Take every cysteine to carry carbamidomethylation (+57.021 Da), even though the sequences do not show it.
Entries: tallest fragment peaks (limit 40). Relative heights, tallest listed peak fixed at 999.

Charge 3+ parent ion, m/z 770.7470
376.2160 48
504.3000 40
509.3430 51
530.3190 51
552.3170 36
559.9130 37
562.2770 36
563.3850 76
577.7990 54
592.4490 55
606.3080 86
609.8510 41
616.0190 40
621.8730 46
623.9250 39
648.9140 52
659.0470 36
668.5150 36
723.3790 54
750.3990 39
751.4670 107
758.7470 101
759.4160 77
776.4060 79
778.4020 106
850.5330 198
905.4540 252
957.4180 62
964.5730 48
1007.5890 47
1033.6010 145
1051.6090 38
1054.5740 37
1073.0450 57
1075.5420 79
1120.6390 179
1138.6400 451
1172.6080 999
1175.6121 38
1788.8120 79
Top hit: KGPLLLEVNSSPGLEGIETATGK
Reliability: near certain, 99%
Modified residues: none
Elemental formula: C101H172N26O35
Theoretical neutral mass: 2309.2478 Da
Precursor error: -12.4 ppm
Bond coverage: 11 of 22
Neutral mass: 2309.219 Da
Identified fragments:
1172.6080 y12
1138.6400 b11
905.4540 y9
850.5330 b8
1120.6390 b11-H2O
1033.6010 b10-H2O
751.4670 b7
606.3080 y6
1075.5420 y11
776.4060 y8
759.4160 b15-NH3++
577.7990 y12-H2O++
509.3430 b5
376.2160 y4
964.5730 b9
1051.6090 b10

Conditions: Cleaved with trypsin. The mass spectrometer used for acquisition was timsTOF Pro.